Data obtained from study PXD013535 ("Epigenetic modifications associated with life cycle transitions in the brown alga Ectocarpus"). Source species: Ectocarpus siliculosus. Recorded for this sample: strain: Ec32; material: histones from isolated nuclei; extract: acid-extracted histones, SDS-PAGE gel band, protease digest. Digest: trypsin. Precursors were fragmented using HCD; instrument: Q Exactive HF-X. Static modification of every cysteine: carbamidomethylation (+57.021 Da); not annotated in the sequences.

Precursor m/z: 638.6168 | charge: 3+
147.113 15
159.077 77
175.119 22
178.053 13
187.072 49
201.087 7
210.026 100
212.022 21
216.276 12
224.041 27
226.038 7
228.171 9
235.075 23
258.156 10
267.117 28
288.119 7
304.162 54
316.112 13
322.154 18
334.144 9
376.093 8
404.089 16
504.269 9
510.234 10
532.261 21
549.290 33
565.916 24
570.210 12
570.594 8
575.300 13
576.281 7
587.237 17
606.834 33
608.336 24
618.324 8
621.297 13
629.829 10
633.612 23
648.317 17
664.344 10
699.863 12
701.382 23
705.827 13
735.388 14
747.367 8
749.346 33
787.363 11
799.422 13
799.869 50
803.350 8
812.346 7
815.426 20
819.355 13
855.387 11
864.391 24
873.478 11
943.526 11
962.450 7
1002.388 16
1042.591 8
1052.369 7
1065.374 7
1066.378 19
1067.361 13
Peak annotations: 175.119 is y1 +R | 304.162 is y2 +E | 618.324 is y5 +KAD | 747.367 is y6 +E | 648.317 is y11²⁺ | 705.827 is y12²⁺ +D | 749.346 is y13²⁺ +S | 799.869 is y14²⁺ +T | 864.391 is y15²⁺ +E | 187.072 is b2 +DA | 316.112 is b3 +E | 855.387 is y15-H2O²⁺ | 159.077 is a2 | 288.119 is a3
Putative IDs:
1) DAETSDSAFDKEKADER: near certain
Modified residues: none
Molecular formula: C77H120N22O35
Precursor mass error: -0.0 ppm
Intensity explained: 32%
Bond coverage: 9 of 16
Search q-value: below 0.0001
Protein: Chaperonin cpn60 (CPN, D7FM88)
Position in protein: 424-440
Species: Ectocarpus siliculosus
Neutral mass: 1912.829 Da
Order not fixed by the main ion series: D1-A2, S7-K11, K13-D15
Probably mixed in: SM(ox)VKNPETNLK (2+), giving 147.113 is y1 | 235.075 is b2 | 334.144 is b3 | 576.281 is b5 | 701.382 is y6 | 815.426 is y7 | 943.526 is y8 | 1042.591 is y9